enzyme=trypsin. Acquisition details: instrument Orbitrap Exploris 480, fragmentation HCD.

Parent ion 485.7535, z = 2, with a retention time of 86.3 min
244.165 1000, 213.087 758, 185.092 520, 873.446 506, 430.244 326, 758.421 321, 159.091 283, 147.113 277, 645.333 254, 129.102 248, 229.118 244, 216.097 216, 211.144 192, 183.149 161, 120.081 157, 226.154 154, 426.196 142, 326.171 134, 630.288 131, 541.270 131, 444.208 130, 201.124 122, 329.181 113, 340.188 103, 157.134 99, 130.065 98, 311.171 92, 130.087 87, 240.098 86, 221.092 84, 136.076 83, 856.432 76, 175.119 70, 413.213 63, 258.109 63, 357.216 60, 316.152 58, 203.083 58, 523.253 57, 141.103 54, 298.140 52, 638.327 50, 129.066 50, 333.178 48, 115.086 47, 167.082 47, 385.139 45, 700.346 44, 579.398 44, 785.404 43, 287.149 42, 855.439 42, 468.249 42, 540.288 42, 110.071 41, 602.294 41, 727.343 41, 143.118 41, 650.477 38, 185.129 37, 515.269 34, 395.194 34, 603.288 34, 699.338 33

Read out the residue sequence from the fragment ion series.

The precursor sits at m/z 485.7535 with charge 2+, so the neutral mass is 969.492 Da.

y ladder (C-terminus first), start = water + proton (19.018):
y1 147.113: +128.095 = K
y2 244.165: +97.052 = P
y3 430.244: +186.079 = W
y5 645.333: +215.089 = a gap, perhaps N + T, or Q + S
y6 758.421: +113.088 = L/I
y7 873.446: +115.025 = D
Going from the last y ion to the whole peptide (MH+): 97.05 = P

b series read N-terminus first; origin at a proton (1.007):
b2 213.087: +212.080 = a gap, perhaps D + P
b3 326.171: +113.084 = L/I
b5 541.270: +215.099 = a gap, perhaps N + T, or Q + S
b6 727.343: +186.073 = W
MH+ minus water minus the last b ion: 225.15 = a gap, perhaps K + P

Sequence with mass gaps: PDL(215.099 Da)WPK. Read L as L or I.

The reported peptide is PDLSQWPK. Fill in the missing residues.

215.099 Da is SQ, whose residues add up to 215.091.
The peptide's calculated mass is 969.492 Da.

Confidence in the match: secure, 99%
Ions assigned: [(129.102, "y(1)-H2O"), (130.087, "y(1)-NH3"), (147.113, "y(1)"), (159.091, "W immonium"), (185.092, "a(2)"), (201.124, "internal LS"), (213.087, "b(2)"), (216.097, "internal SQ"), (226.154, "y(2)-H2O"), (229.118, "internal DL"), (244.165, "y(2)"), (298.140, "internal DLS-H2O"), (311.171, "internal LSQ-H2O"), (316.152, "internal DLS"), (326.171, "b(3)"), (329.181, "internal LSQ"), (395.194, "b(4)-H2O"), (413.213, "y(3)-NH3"), (430.244, "y(3)"), (444.208, "internal DLSQ"), (523.253, "b(5)-H2O"), (541.270, "b(5)"), (645.333, "y(5)"), (727.343, "b(6)"), (758.421, "y(6)"), (855.439, "y(7)-H2O"), (856.432, "y(7)-NH3"), (873.446, "y(7)")]